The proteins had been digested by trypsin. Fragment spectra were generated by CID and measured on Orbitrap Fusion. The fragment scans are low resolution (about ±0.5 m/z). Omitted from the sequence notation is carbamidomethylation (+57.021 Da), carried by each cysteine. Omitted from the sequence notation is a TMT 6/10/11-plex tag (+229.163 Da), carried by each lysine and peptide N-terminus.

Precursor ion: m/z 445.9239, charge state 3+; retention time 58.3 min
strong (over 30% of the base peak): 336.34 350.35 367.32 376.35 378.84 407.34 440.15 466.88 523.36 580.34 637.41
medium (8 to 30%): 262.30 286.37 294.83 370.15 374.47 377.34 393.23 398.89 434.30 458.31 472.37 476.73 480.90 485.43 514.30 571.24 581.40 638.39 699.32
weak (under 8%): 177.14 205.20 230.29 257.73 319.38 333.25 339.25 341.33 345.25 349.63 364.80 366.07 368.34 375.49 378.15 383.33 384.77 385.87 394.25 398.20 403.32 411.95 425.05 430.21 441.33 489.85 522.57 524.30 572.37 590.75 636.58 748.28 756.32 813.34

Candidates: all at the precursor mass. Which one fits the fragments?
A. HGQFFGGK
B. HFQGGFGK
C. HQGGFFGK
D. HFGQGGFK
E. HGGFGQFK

D: HFGQGGFK. Number of matched b and y ions: 9 for A, 14 for B, 7 for C, 21 for D and 8 for E.

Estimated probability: 99%
Peak labels: 262.30 [y2(2+)]; 286.37 [b3(2+)]; 319.38 [y4(2+)]; 339.25 [a1]; 350.35 [b4(2+)]; 367.32 [b1]; 368.34 [b1 isotope]; 376.35 [y1]; 377.34 [y1 isotope]; 378.84 [b5(2+)]; 383.33 [y5(2+)]; 407.34 [b6(2+)]; 411.95 [y6(2+)]; 440.15 [parent-H2O(3+)]; 480.90 [b7(2+)]; 485.43 [y7(2+)]; 514.30 [b2]; 523.36 [y2]; 524.30 [y2 isotope]; 571.24 [b3]; 572.37 [b3 isotope]; 580.34 [y3]; 581.40 [y3 isotope]; 637.41 [y4]; 638.39 [y4 isotope]; 699.32 [b4]; 756.32 [b5]; 813.34 [b6]